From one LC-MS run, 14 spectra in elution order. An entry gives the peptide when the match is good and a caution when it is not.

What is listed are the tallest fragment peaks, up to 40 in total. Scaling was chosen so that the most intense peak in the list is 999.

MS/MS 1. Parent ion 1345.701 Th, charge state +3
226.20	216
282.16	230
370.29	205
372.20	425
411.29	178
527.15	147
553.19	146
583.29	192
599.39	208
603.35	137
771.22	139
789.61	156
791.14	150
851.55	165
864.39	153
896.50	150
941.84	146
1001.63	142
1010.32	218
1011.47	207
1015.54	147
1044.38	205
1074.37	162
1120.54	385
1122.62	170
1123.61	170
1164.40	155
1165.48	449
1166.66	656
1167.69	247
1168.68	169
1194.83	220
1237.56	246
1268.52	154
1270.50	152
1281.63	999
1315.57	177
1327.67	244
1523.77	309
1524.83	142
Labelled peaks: {"y20^2+": 1120.54, "b4": 527.15, "b10": 1166.66, "b11 +D": 1281.63, "y8-H2O": 864.39, "a3": 370.29, "b10 isotope": 1167.69}
Proposed sequence: YFSETTALRPDC(+57.02)AIIGEPTSLQPIRAHKGHISDVVR - 0.25; RNSIAGQYPAAVILSC(+57.02)IDSRAPAEIVLDAGIGETFNSR as its M+3 isotope - 0.25; another sequence or form - 0.50
The evidence is split between these peptides.

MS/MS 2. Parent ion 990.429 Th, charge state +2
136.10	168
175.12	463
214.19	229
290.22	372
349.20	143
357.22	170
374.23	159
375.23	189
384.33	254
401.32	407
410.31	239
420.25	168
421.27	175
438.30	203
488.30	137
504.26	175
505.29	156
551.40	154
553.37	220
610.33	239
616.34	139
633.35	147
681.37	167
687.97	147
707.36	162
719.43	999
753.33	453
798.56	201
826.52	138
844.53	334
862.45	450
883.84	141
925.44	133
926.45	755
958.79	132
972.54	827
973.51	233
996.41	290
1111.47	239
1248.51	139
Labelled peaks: {"y1 +R": 175.12, "y2 +D": 290.22, "y6": 753.33, "y8 +GD": 925.44, "y9 +A": 996.41, "y10 +N(+0.98)": 1111.47, "y11 +H": 1248.51, "y15^2+": 883.84, "b3 +AAA": 214.19, "b5 +YQ": 505.29, "b6 +Q": 633.35, "b5-NH3": 488.30, "b6-NH3": 616.34, "a4": 349.20, "imm Y": 136.10}
Proposed sequence: AAAYQQVHN(+0.98)AGDAYNDDR - 0.98
Molecular formula: C82H118N26O32

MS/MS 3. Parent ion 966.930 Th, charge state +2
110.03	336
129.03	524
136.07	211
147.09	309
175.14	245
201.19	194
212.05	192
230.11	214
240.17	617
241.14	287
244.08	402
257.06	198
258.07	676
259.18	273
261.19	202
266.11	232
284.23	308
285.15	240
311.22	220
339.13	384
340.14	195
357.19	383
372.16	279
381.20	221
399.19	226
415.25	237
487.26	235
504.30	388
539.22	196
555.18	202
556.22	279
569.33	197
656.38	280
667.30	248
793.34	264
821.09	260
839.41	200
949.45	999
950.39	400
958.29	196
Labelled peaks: {"y1 +K": 147.09, "y2 +N": 261.19, "y4 +DQ": 504.30, "y5 +Y": 667.30, "b2 +Q(+0.98)Q": 258.07, "b3 +V": 357.19, "y1-H2O": 129.03, "y2-NH3": 244.08, "y3-NH3": 372.16, "y4-NH3": 487.26, "b2-H2O": 240.17, "b3-H2O": 339.13, "b5-H2O": 555.18, "b5-NH3": 556.22, "a2": 230.11, "imm Y": 136.07}
Proposed sequence: Q(+0.98)QVTDQEVSSYYDQNK - 0.60; QQ(+0.98)VTDQEVSSYYDQNK - 0.30
The peaks do not settle the modification site.

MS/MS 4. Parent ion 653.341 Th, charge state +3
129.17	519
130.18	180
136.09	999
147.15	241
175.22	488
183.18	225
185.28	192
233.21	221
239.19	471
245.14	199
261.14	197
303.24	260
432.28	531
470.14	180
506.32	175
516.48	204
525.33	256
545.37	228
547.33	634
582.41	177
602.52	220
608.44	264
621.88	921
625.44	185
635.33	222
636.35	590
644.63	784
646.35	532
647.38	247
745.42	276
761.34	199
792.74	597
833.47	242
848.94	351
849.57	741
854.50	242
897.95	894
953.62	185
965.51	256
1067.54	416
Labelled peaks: {"y1 +R": 175.22, "y2 +Q": 303.24, "y3 +E": 432.28, "y4 +D": 547.33, "y5 +V": 646.35, "y6 +V": 745.42, "y13^2+": 792.74, "y14^2+ +I": 849.57, "y15^2+ +P": 897.95, "b2 +YP": 261.14, "b7": 854.50, "a2": 233.21, "imm Y": 136.09, "y5 isotope": 647.38}
Proposed sequence: YPIVRPQETQ(+0.98)VVDEQR - 0.70; YPIVRPQ(+0.98)ETQVVDEQR - 0.10; YPIVRPQETQVVDEQR as its M+1 isotope - 0.10

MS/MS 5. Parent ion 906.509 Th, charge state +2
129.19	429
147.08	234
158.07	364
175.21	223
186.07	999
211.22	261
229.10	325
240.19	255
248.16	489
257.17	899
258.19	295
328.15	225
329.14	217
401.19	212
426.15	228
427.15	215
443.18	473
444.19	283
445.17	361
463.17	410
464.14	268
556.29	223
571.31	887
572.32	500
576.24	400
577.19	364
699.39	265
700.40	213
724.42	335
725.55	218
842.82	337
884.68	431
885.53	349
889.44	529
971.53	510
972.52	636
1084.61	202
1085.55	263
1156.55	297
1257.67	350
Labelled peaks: {"y1 +K": 147.08, "y2 +T": 248.16, "y5 +PLI": 571.31, "y6 +K": 699.39, "y8 +GQ": 884.68, "y9 +S": 971.53, "y10 +I": 1084.61, "b2 +NA": 186.07, "b3 +A": 257.17, "b4 +A": 328.15, "b5 +D": 443.18, "b6 +L": 556.29, "y1-H2O": 129.19, "b3-NH3": 240.19, "b5-NH3": 426.15, "a2": 158.07, "a3": 229.10, "a12": 1085.55}
Proposed sequence: NAAADLTAISGQKPLITK - 0.90
Molecular formula: C79H138N22O26
Termini: one end was not made by the enzyme

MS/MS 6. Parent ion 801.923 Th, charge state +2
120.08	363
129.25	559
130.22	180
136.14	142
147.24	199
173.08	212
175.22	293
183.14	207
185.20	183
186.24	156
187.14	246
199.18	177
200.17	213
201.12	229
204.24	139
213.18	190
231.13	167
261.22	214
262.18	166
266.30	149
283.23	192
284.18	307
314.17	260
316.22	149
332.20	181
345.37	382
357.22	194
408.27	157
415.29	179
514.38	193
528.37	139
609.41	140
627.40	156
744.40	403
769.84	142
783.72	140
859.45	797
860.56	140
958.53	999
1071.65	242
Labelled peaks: {"y1 +R": 175.22, "y3 +GL": 345.37, "y7": 744.40, "y8 +N(+0.98)": 859.45, "y9 +V": 958.53, "y10 +I": 1071.65, "b2 +VT": 201.12, "b2-H2O": 183.14, "b3-H2O": 284.18, "b5-H2O": 514.38, "b6-H2O": 627.40, "a2": 173.08, "y8 isotope": 860.56}
Proposed sequence: VTTETIVN(+0.98)GINDGLR - 0.90
Molecular formula: C67H115N19O26

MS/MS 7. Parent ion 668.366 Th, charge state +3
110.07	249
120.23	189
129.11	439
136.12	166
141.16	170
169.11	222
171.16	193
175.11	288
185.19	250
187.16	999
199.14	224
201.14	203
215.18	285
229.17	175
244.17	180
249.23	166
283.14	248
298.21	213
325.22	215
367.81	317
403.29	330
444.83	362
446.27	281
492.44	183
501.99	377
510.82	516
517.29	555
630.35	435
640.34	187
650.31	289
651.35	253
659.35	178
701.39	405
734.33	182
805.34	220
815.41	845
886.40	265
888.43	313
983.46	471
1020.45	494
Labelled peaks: {"y1 +R": 175.11, "y4 +GTL": 446.27, "y5 +A": 517.29, "y6 +L": 630.35, "y7 +A": 701.39, "y8 +N": 815.41, "y9 +A": 886.40, "y10 +P": 983.46, "y10^2+": 492.44, "b4^2+": 283.14, "b6 +LG": 734.33, "b6^2+": 367.81, "b7 +A": 805.34, "b7^2+": 403.29, "b9 +TN": 1020.45, "b9^2+": 510.82, "b5-H2O": 659.35, "b8-H2O": 888.43, "imm H": 110.07}
Proposed sequence: (+42.01)-HRDLLGATNPANALAGTLR - 0.30; another sequence or form - 0.70

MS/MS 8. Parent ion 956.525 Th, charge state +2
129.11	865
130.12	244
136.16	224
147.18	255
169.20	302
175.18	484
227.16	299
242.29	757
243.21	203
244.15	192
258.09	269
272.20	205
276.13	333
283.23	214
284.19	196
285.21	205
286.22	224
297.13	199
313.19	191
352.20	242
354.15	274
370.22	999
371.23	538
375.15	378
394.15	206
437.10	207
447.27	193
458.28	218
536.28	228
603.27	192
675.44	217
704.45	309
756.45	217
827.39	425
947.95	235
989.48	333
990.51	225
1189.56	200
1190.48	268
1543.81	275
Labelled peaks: {"y1 +K": 147.18, "y2 +E": 276.13, "y3 +V": 375.15, "y6 +EQ(+0.98)A": 704.45, "y9 +TAI": 989.48, "y11 +TV": 1189.56, "b2 +LK": 242.29, "b3 +Q": 370.22, "y1-H2O": 129.11, "y2-H2O": 258.09, "b3-H2O": 352.20, "b12-H2O": 1190.48, "y9 isotope": 990.51}
Proposed sequence: LKQPANATVTAIEQ(+0.98)AVEK - 0.70; another sequence or form - 0.30

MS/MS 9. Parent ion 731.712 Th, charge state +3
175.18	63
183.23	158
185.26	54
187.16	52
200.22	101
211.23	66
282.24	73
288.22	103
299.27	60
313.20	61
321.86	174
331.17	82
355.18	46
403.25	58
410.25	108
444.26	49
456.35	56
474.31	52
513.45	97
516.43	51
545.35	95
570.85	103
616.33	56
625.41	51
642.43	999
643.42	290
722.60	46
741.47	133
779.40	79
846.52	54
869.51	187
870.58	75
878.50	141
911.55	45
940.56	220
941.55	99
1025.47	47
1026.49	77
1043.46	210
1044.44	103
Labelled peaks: {"y1 +R": 175.18, "y2 +I": 288.22, "y4 +GE": 474.31, "y5 +A": 545.35, "y6 +P": 642.43, "y6^2+": 321.86, "y7 +V": 741.47, "y8 +Q": 869.51, "y9 +A": 940.56, "b3 +TN(+0.98)N": 331.17, "b4 +L": 444.26, "b6 +TA": 616.33, "b10": 1043.46, "b11^2+ +P": 570.85, "y4-H2O": 456.35, "y6-NH3": 625.41, "b3-H2O": 313.20, "b10-H2O": 1025.47, "b10-NH3": 1026.49, "b10-H2O^2+": 513.45, "y6 isotope": 643.42, "y8 isotope": 870.58, "y9 isotope": 941.55, "b10 isotope": 1044.44}
Proposed sequence: TN(+0.98)NLTADPTNPLAQVPAGEIR - 0.60; TNN(+0.98)LTADPTNPLAQVPAGEIR - 0.35
The peaks do not settle the modification site.

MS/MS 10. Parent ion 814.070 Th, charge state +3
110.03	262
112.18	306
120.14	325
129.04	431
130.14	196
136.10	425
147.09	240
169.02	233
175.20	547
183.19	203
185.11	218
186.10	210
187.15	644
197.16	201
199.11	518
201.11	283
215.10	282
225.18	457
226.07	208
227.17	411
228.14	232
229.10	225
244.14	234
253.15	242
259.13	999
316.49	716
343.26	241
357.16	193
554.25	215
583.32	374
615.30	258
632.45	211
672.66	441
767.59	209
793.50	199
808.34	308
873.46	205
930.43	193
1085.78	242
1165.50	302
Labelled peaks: {"y1 +R": 175.20, "y3^2+ +RW": 259.13, "y4 +D": 632.45, "y14^2+": 930.43, "y15^3+ +R": 672.66, "b2 +(+26.02)-LL": 253.15, "b7": 873.46, "b9 +YE": 1165.50, "b9^2+": 583.32, "y2-H2O": 343.26, "y4-NH3": 615.30, "a1": 112.18, "a2": 225.18, "precursor-H2O^3+": 808.34, "imm Y": 136.10}
Proposed sequence: (+26.02)-LLGDRYEYEVITTNDDRWR - 0.35; another sequence or form - 0.65

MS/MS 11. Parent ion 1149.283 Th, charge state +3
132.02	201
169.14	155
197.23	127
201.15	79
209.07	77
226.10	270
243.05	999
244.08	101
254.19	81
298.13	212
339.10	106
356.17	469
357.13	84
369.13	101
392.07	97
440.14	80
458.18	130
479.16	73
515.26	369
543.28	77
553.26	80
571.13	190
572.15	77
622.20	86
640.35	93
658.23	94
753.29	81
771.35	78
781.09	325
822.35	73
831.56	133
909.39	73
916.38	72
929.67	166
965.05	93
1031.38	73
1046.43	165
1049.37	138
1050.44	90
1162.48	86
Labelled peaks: {"y5": 515.26, "y7 +H(+57.02)I": 822.35, "y15^2+": 781.09, "y16^2+ +T": 831.56, "y18^2+ +PV": 929.67, "y19^2+ +A": 965.05, "b2 +NQ": 243.05, "b3 +L": 356.17, "b2-NH3": 226.10, "b3-NH3": 339.10, "b3 isotope": 357.13}
Proposed sequence: NQLPSGSELSLYDIAPVTPGVAVDLSH(+57.02)IPTAVK - 0.35; another sequence or form - 0.65

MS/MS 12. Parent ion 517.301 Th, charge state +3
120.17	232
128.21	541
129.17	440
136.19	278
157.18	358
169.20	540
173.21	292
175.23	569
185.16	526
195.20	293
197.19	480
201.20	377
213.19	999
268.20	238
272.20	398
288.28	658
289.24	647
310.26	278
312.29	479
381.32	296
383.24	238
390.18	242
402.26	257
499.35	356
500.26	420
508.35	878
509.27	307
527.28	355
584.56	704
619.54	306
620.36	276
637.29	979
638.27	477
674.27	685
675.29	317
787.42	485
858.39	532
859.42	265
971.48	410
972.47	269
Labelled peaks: {"y1 +R": 175.23, "y4 +SHQ": 527.28, "y5 +F": 674.27, "y6 +L": 787.42, "y7 +A": 858.39, "y8 +L": 971.48, "y10^2+ +PV": 584.56, "y10^3+": 390.18, "b2 +(+42.01)-LG": 213.19, "b3 +V": 312.29, "b4 +A": 383.24, "b2-H2O": 195.20, "a1": 128.21, "a2": 185.16, "imm F": 120.17, "y5 isotope": 675.29, "y7 isotope": 859.42, "y8 isotope": 972.47}
Proposed sequence: (+42.01)-LGVAPVLALFSHQR - 0.85; another sequence or form - 0.15
Molecular formula: C72H116N20O18

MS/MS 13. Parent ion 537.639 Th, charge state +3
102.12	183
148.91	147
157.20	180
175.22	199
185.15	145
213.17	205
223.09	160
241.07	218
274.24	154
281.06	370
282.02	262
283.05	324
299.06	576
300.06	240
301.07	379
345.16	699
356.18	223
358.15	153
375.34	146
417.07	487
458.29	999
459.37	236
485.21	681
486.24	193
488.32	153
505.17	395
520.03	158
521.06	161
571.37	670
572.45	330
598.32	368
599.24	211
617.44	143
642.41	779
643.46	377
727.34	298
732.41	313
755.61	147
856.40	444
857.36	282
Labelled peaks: {"y1 +R": 175.22, "y2 +V": 274.24, "y3 +A": 345.16, "y4 +L": 458.29, "y5 +I": 571.37, "y6 +A": 642.41, "y7 +L": 755.61, "b2 +(+26.02)-TL": 241.07, "b3 +D": 356.18, "b5 +EL": 598.32, "b6 +E": 727.34, "b7 +E": 856.40, "b9^2+ +LA": 521.06, "b2-H2O": 223.09, "a2": 213.17, "b4 or b8^2+": 485.21, "y4 isotope": 459.37, "y5 isotope": 572.45, "y6 isotope": 643.46, "b7 isotope": 857.36}
Proposed sequence: (+26.02)-TLDELEELAILAVR - 0.90

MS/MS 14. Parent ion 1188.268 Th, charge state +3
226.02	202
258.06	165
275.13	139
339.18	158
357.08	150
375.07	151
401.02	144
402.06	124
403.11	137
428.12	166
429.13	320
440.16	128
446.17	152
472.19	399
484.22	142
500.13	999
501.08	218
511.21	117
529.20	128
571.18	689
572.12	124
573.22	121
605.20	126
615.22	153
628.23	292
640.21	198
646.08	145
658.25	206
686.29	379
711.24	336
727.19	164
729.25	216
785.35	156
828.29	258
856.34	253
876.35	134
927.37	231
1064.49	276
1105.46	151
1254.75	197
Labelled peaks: no assignments
Proposed sequence: none found

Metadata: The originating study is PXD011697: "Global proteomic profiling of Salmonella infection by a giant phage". organism=Salmonella phage SPN3US. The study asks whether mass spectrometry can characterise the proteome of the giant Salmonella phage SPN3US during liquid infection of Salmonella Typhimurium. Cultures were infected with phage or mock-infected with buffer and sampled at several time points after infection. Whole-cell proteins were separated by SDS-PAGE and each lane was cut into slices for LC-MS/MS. Recorded for this sample: material: cells; medium: M9CA medium with glucose. The peptides come from proteins digested with trypsin. Which instrument? Orbitrap Fusion Lumos. The fragment scans are low resolution (about ±0.5 m/z).